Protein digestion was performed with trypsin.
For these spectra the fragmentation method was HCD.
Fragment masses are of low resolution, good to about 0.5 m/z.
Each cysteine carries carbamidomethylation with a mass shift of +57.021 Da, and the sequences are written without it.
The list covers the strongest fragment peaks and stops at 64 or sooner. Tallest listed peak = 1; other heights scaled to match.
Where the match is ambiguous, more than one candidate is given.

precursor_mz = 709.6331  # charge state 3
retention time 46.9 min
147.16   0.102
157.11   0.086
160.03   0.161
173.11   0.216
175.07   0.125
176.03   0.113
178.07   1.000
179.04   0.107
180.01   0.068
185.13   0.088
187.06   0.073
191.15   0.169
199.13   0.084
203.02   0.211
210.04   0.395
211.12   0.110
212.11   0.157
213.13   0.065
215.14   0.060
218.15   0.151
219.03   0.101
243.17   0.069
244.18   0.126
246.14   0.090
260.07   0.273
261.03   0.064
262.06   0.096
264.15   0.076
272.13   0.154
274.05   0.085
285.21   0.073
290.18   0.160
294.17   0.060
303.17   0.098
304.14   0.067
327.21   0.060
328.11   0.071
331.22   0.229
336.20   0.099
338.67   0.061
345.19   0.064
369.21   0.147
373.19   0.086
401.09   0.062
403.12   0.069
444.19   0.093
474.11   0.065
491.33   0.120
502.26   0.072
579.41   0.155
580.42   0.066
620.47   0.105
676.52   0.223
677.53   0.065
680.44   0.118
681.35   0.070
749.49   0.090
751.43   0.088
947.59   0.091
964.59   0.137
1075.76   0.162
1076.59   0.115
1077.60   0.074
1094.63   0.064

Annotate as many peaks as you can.
147.16 y1, 175.07 a2, 185.13 b2-H2O, 203.02 b2, 218.15 y2, 246.14 y4^2+, 260.07 b3, 303.17 a4, 331.22 y3, 444.19 b5, 491.33 y4, 749.49 y6, 964.59 y8

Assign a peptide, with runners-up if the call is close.
1. SDGAIECETAENTEECIAK - firm, 99%